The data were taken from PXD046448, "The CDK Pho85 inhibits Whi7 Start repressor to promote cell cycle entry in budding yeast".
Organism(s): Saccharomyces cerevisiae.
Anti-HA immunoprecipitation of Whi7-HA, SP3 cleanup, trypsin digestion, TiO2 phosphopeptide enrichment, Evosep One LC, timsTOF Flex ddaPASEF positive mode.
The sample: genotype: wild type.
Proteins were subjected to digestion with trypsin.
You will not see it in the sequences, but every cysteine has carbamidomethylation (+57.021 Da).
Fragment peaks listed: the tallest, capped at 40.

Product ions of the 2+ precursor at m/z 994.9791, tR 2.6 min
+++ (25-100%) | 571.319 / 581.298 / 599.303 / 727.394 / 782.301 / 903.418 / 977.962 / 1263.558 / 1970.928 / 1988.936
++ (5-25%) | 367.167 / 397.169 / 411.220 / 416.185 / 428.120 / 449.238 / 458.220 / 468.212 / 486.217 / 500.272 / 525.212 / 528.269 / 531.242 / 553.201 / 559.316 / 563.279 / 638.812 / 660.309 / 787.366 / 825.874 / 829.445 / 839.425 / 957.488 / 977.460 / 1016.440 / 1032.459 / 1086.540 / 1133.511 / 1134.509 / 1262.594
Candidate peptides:
1) APESTLKETEPENNNTSK	0.90
Molecular formula: C81H133N23O35; Mass error: +5.1 ppm; Matched intensity: 49%; Source protein: General transcriptional corepressor TUP1 (TUP1, P16649); Precursor neutral mass: 1987.944 Da
Matched peaks: p at 1988.94 | y8 at 903.42 | b6-H2O at 581.30 | b6 at 599.30 | b7 at 727.39 | b10 at 1086.54 | b4-H2O at 367.17 | y5 at 563.28 | internal PESTL at 528.27 | y9 at 1032.46 | b5 at 486.22 | b9 at 957.49 | b8-NH3 at 839.43 | b5-H2O at 468.21 | y4 at 449.24 | y10 at 1133.51